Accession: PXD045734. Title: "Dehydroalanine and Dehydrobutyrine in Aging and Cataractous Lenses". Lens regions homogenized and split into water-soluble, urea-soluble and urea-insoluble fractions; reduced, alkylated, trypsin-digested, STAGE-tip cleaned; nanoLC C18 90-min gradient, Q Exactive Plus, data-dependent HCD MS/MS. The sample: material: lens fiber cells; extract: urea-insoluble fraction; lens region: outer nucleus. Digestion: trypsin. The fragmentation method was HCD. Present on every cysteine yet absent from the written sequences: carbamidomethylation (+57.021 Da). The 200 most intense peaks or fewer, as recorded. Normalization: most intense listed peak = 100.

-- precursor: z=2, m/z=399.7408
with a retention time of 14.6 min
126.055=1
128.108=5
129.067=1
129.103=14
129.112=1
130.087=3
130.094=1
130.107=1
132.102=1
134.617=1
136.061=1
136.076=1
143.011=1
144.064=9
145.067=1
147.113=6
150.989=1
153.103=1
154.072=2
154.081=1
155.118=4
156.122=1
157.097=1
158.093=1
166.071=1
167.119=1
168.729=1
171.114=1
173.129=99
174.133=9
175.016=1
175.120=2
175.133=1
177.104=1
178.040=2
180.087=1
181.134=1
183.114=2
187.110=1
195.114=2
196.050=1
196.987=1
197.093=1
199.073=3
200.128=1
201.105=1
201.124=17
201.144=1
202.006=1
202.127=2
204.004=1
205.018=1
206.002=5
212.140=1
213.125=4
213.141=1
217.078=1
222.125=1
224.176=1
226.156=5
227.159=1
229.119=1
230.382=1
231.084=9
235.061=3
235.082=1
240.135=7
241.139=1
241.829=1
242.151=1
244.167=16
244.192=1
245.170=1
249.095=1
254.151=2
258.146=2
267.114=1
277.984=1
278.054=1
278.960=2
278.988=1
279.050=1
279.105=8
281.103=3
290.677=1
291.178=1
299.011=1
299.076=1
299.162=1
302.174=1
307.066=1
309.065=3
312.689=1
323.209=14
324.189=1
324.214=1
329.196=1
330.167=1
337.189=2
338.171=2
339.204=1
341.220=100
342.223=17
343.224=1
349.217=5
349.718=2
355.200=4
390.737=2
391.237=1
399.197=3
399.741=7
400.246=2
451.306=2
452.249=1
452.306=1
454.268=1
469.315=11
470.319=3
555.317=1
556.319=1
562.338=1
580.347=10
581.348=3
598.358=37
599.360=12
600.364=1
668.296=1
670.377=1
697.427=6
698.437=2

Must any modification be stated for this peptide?
No, none.

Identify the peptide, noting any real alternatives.
1. TVEKPPK - confident, 99%

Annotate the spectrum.
129.103 = y1-H2O, 130.087 = y1-NH3, 147.113 = y1, 167.119 = int. PP-CO, 173.129 = a2, 174.133 = a2 iso1, 183.114 = b2-H2O, 195.114 = int. PP, 201.124 = b2, 202.127 = b2 iso1, 226.156 = y2-H2O, 227.159 = y2-H2O iso1, 229.119 = int. VE, 240.135 = int. EK-H2O, 241.139 = int. EK-H2O iso1, 244.167 = y2, 245.170 = y2 iso1, 258.146 = int. EK, 290.677 = y5-H2O 2+, 291.178 = y5-H2O 2+ iso1, 302.174 = a3, 323.209 = y3-H2O, 324.189 = y3-NH3, 324.214 = y3-H2O iso1, 330.167 = b3, 337.189 = int. EKP-H2O, 341.220 = y3, 342.223 = y3 iso1, 343.224 = y3 iso2, 349.217 = y6 2+, 349.718 = y6 2+ iso1, 355.200 = int. EKP, 390.737 = precursor-H2O 2+, 391.237 = precursor-H2O 2+ iso1, 399.741 = precursor 2+, 400.246 = precursor 2+ iso1, 451.306 = y4-H2O, 452.249 = int. EKPP, 452.306 = y4-H2O iso1, 454.268 = int. VEKP, 469.315 = y4, 470.319 = y4 iso1, 555.317 = b5, 556.319 = b5 iso1, 580.347 = y5-H2O, 581.348 = y5-H2O iso1, 598.358 = y5, 599.360 = y5 iso1, 600.364 = y5 iso2, 697.427 = y6, 698.437 = y6 iso1